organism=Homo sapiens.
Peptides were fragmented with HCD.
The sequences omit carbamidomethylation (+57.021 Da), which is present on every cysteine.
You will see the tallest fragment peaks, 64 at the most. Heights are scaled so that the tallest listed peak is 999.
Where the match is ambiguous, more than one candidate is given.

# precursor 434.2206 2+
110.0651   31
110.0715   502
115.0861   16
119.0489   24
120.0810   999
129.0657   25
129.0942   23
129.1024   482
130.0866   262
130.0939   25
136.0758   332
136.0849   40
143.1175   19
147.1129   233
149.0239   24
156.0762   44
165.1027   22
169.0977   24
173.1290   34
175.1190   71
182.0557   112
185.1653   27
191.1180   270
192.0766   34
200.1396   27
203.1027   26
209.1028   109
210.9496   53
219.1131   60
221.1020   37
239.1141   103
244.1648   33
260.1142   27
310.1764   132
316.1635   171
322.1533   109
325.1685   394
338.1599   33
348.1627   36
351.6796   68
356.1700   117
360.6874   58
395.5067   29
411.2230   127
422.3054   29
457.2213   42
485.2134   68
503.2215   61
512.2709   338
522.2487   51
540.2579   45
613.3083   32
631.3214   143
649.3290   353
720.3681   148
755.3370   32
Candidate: FAHTTYK (99%)
PTMs: none
Molecular formula: C41H58N10O11
Calculated mass: 866.4287 Da
Cleavages seen: 6 of 6
Source protein: Inositol hexakisphosphate kinase 3 (IP6K3, Q96PC2)
Position in protein: 370-376
Species: Homo sapiens
Precursor neutral mass: 866.427 Da
Assignments: 110.0715 is imm(H), 120.0810 is imm(F), 129.1024 is y1-H2O, 130.0866 is y1-NH3, 136.0758 is imm(Y), 147.1129 is y1, 191.1180 is a2, 203.1027 is internal TT, 209.1028 is internal AH, 219.1131 is b2, 221.1020 is internal HT-H2O, 239.1141 is internal HT, 310.1764 is y2, 316.1635 is y5-H2O²⁺, 325.1685 is y5²⁺, 338.1599 is b3-H2O, 351.6796 is y6-H2O²⁺, 356.1700 is b3, 360.6874 is y6²⁺, 411.2230 is y3, 457.2213 is b4, 503.2215 is internal HTTY, 512.2709 is y4, 540.2579 is b5-H2O, 631.3214 is y5-H2O, 649.3290 is y5, 720.3681 is y6